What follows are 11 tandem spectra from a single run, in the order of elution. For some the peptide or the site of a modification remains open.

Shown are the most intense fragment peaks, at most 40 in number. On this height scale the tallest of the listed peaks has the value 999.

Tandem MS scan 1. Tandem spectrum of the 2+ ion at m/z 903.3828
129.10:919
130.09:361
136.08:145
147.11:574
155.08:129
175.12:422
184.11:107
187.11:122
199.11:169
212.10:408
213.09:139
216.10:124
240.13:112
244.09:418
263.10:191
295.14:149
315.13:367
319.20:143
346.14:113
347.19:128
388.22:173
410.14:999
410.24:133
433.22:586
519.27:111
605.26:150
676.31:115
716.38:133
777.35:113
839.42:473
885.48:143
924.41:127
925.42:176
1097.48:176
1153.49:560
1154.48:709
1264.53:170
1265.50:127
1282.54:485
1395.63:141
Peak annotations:
- 410.14: b3
- 433.22: y5
- 1153.49: y13
- 1282.54: y14
- 175.12: y1
- 244.09: int Q[Deamidated]GG
- 263.10: b2
- 925.42: y10 iso1
- 1264.53: y14-H2O
- 605.26: y7
- 1395.63: y15
- 1265.50: y14-NH3
- 924.41: y10
- 676.31: y8
- 777.35: y9
- 346.14: b3-CH4SO
Best hit: DFM[Oxidation]IQ[Deamidated]GGDFTAGDGSGGR picked at isotope +1 90%
Mods: oxidation on M3 and deamidation on Q5
Elemental formula: C74H109N21O30S
Monoisotopic mass: 1803.7370 Da
Cleavages seen: 10 of 17

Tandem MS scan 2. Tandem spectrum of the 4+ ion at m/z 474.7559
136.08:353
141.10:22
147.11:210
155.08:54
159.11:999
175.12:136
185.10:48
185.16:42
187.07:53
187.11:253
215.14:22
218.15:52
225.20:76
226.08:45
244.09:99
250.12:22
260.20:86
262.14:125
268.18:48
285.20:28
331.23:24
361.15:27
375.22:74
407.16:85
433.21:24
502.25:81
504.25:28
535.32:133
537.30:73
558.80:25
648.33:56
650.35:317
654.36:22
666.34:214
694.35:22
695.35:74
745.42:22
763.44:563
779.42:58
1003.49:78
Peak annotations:
- 136.08: Y immonium
- 666.34: y5
- 147.11: y1
- 260.20: y2
- 407.16: int ENY
- 502.25: b9++
- 1003.49: b9
- 537.30: y4
- 779.42: y6
- 648.33: y5-H2O
- 268.18: b2-NH3
- 285.20: b2
- 558.80: b10++
- 654.36: b6
Best hit: KRPGSQYGELIENYIK picked at isotope +1 99%
Mods: none
Elemental formula: C85H135N23O26
Monoisotopic mass: 1893.9949 Da
Cleavages seen: 8 of 15
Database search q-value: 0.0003

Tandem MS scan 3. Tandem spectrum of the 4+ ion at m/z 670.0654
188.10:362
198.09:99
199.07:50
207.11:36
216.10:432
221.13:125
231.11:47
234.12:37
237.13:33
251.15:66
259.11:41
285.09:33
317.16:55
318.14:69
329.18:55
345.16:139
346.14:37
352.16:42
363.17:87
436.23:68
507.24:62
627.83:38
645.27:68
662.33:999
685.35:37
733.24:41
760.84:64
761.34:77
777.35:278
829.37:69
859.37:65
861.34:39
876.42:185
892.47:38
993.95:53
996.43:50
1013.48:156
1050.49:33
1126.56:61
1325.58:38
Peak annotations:
- 662.33: y5
- 216.10: b2
- 188.10: a2
- 777.35: y6
- 876.42: y7
- 1013.48: y8
- 345.16: b3-H2O
- 198.09: b2-H2O
- 363.17: b3
- 761.34: b7-NH3
- 829.37: y13++
- 436.23: y3
- 251.15: int LH
- 760.84: y12++
- 507.24: y8++
- 1126.56: y9
- 329.18: int SQL
- 993.95: y16++
- 199.07: b2-NH3
- 352.16: int HVD
- 627.83: y10++
- 685.35: y11++
- 237.13: int HV
- 1050.49: y17++
Best hit: NTFSQLSELHC[Trioxidation]DKLHVDPENFR 90%
Mods: trioxidation on C11
Elemental formula: C114H173N33O40S
Monoisotopic mass: 2676.2238 Da
Cleavages seen: 14 of 21
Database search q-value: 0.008

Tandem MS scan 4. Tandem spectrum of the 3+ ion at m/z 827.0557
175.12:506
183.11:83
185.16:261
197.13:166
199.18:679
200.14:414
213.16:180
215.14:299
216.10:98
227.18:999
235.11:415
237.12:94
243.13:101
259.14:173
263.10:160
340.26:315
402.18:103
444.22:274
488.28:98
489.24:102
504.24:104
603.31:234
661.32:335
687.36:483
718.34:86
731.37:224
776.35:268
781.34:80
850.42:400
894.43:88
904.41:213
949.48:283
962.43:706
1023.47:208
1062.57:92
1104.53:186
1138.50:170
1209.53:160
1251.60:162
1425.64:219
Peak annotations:
- 962.43: y8
- 175.12: y1
- 661.32: y6
- 215.14: a2
- 776.35: y7
- 1023.47: b18++
- 489.24: y4
- 243.13: b2
Best hit: ELEVDGHFVTM[Oxidation]QIWDTAGQER picked at isotope +2 85%; else ELEVDGH[Oxidation]FVTMQIWDTAGQER picked at isotope +2 5%
Mods: oxidation on M11
Elemental formula: C107H161N29O37S
Monoisotopic mass: 2476.1329 Da
Cleavages seen: 7 of 20
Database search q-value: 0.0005

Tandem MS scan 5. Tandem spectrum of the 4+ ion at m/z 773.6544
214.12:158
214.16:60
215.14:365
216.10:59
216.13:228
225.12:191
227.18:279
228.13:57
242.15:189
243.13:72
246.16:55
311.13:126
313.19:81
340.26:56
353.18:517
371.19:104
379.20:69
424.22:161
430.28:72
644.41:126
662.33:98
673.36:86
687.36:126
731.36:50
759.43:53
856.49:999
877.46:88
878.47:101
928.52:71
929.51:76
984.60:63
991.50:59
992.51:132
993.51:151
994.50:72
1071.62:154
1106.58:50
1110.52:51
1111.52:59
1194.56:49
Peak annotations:
- 856.49: y8
- 353.18: b3-H2O
- 215.14: a2
- 216.13: int SK
- 225.12: b2-H2O
- 242.15: int LQ
- 424.22: b4-H2O
- 1071.62: y10
- 644.41: y6
- 371.19: b3
- 878.47: y16-NH3++
- 313.19: int LQA
- 243.13: b2
- 430.28: y4
- 984.60: y9
- 214.16: int LQ-CO
- 759.43: y7
Best hit: ELQAQLQEQHIQIDMDVSKPDLTAALR picked at isotope +1 85%
Mods: none
Elemental formula: C132H220N38O45S
Monoisotopic mass: 3089.5815 Da
Cleavages seen: 8 of 26
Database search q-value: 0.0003

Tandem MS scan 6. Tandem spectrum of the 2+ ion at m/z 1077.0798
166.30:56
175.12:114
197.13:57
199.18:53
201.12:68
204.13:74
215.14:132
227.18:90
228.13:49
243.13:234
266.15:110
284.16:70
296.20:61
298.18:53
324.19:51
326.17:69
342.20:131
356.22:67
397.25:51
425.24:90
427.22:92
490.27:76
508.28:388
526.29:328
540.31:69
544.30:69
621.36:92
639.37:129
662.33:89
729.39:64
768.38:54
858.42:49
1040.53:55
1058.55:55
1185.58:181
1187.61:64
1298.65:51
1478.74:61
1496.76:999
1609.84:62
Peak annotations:
- 1496.76: y13
- 526.29: b5-H2O
- 243.13: b2
- 1185.58: y10
- 215.14: a2
- 342.20: b3
- 639.37: b6-H2O
- 425.24: b4-H2O
- 544.30: b5
- 201.12: int VT
- 1609.84: y14
- 1478.74: y13-H2O
- 768.38: y6
- 1298.65: y11
- 324.19: b3-H2O
Best hit: EIVTTIPTIGFNVETVEYK 90%
Mods: none
Elemental formula: C99H157N21O32
Monoisotopic mass: 2152.1304 Da
Cleavages seen: 7 of 18
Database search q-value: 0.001
Termini: one end was not made by the enzyme

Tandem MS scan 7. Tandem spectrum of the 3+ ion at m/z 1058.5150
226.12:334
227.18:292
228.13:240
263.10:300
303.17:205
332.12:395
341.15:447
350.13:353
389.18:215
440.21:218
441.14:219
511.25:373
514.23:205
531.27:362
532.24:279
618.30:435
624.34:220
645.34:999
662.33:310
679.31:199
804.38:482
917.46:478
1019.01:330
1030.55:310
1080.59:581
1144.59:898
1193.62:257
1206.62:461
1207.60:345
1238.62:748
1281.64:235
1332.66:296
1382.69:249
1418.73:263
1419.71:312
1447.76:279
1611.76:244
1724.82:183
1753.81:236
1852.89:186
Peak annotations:
- 645.34: y5
- 1144.59: y10
- 1238.62: y22++
- 1080.59: y10-CH4SO
- 1206.62: y22-CH4SO++
- 341.15: int PDQ
- 332.12: int FDS-H2O
- 511.25: int PDQVA
- 350.13: int FDS
- 1019.01: y18++
- 532.24: b5-H2O
- 1382.69: y12
- 1611.76: y14
- 1281.64: y11
- 440.21: int PDQV
- 679.31: b6-H2O
- 1852.89: y16
- 1724.82: y15
Best hit: TVFDSFPDQVAIQLNDTHPAM[Oxidation]AIPELMR picked at isotope +1 85%
Mods: oxidation on M21
Elemental formula: C140H218N36O44S2
Monoisotopic mass: 3171.5369 Da
Cleavages seen: 9 of 27
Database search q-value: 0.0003

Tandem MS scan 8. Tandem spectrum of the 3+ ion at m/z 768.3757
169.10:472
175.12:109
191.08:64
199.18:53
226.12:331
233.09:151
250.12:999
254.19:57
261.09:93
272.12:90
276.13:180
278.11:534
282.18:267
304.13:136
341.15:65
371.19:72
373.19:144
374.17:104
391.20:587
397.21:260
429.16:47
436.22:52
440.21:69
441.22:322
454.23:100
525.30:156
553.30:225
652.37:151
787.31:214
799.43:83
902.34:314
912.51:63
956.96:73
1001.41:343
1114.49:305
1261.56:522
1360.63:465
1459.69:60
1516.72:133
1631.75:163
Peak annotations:
- 250.12: a2
- 391.20: b3
- 278.11: b2
- 1261.56: y10
- 169.10: int PA
- 1360.63: y11
- 1001.41: y8
- 441.22: y3
- 902.34: y7
- 1114.49: y9
- 282.18: int LPA
- 397.21: int PAIN[Deamidated]
- 553.30: int PAIN[Deamidated]GV
- 787.31: y6
- 1631.75: y14
- 373.19: b3-H2O
- 1516.72: y13
- 175.12: y1
- 374.17: b3-NH3
- 454.23: int PAIN[Deamidated]G
- 261.09: b2-NH3
- 272.12: int N[Deamidated]GV
- 956.96: y17++
- 371.19: int N[Deamidated]GVV
- 1459.69: y12
Best hit: NYLPAIN[Deamidated]GVVFLVDC[Carbamidomethyl]ADHER 98%
Mods: deamidation on N7 and carbamidomethylation on C15
Elemental formula: C102H155N27O32S
Monoisotopic mass: 2302.1052 Da
Cleavages seen: 13 of 19
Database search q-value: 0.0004

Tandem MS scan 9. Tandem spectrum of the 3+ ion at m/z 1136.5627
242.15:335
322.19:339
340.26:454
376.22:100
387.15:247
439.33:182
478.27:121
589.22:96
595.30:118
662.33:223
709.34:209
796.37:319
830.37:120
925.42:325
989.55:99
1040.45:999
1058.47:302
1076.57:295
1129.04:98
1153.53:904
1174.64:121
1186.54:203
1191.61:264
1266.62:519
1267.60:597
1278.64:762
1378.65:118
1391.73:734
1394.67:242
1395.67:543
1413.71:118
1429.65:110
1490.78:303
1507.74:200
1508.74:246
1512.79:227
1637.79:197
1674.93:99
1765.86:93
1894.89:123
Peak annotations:
- 1040.45: y8
- 1153.53: y9
- 1395.67: y11 iso1
- 1266.62: y10
- 322.19: y2
- 242.15: int QL
- 925.42: y7
- 796.37: y6
- 387.15: int QEE
- 1508.74: y12 iso1
- 1394.67: y11
- 1512.79: b13
- 709.34: y5
- 1507.74: y12
- 1413.71: b12
- 595.30: y4
- 1765.86: y14
Best hit: QKLETQLTEN[Deamidated]NIVQEELQLLDESNC[Carbamidomethyl]IFR picked at isotope +2 35%; else QKLETQLTENN[Deamidated]IVQEELQLLDESNC[Carbamidomethyl]IFR picked at isotope +2 35%; else QKLETQ[Deamidated]LTENNIVQEELQLLDESNC[Carbamidomethyl]IFR picked at isotope +2 10%; else QKLETQLTENNIVQEELQ[Deamidated]LLDESNC[Carbamidomethyl]IFR picked at isotope +2 5%

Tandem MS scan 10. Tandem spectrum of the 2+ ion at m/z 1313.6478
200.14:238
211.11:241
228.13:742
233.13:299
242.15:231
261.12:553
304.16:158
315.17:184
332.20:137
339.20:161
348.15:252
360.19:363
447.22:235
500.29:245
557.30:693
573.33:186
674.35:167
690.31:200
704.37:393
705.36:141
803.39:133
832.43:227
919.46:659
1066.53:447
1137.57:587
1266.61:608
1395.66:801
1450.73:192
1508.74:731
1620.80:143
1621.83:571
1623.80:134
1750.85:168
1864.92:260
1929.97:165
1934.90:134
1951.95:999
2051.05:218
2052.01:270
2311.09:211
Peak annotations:
- 1951.95: y17
- 1395.66: y12
- 228.13: b2
- 1508.74: y13
- 557.30: y5
- 919.46: y8
- 1266.61: y11
- 1137.57: y10
- 1621.83: y14
- 261.12: int PY
- 1066.53: y9
- 704.37: y6
- 360.19: int PYV
- 233.13: int PY-CO
- 1864.92: y16
- 348.15: int SPY
- 500.29: y4
- 211.11: b2-NH3
- 200.14: a2
- 447.22: int SPYV
- 832.43: y7
- 2311.09: y20
- 690.31: int PYVSNE
- 315.17: b3
- 1750.85: y15
- 674.35: b6
- 304.16: y2
- 1934.90: y17-NH3
Best hit: NLSPYVSNELLEEAFSQFGPVER picked at isotope +1 99%
Mods: none
Elemental formula: C118H177N29O39
Monoisotopic mass: 2624.2758 Da
Cleavages seen: 17 of 22
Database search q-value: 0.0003

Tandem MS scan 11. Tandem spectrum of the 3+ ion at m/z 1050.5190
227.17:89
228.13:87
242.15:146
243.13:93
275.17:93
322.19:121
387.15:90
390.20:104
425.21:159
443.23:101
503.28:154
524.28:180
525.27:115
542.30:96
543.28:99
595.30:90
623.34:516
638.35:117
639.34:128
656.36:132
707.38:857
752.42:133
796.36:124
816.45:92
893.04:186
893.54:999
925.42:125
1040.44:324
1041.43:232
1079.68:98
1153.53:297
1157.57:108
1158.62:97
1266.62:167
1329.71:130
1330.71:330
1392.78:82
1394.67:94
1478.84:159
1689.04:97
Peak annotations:
- 1040.44: y8
- 1153.53: y9
- 1266.62: y10
- 925.42: y7
- 796.36: y6
- 322.19: y2
- 1157.57: b10
- 1394.67: y11
- 243.13: b2
- 595.30: y4
- 387.15: int QEE
Best hit: LETQLTEN[Deamidated]NIVQEELQLLDESNC[Carbamidomethyl]IFR 40%; else LETQLTENN[Deamidated]IVQEELQLLDESNC[Carbamidomethyl]IFR 30%; else LETQLTENNIVQEELQLLDESNC[Carbamidomethyl]IFR picked at isotope +1 10%; else LETQ[Deamidated]LTENNIVQEELQLLDESNC[Carbamidomethyl]IFR 10%

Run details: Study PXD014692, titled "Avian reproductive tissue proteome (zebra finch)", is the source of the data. This sample is of Taeniopygia guttata origin. Gonads dounced in RIPA buffer, 150 µg protein run on NuPAGE gel, 4 molecular-weight fractions per sample, in-gel trypsin digestion, StageTip desalting; EASY-nLC 1200 C18 215-min gradient, Q Exactive HF Top20 DDA, MaxQuant LFQ. Proteolytic enzyme: trypsin. MS2 fragmentation method: HCD.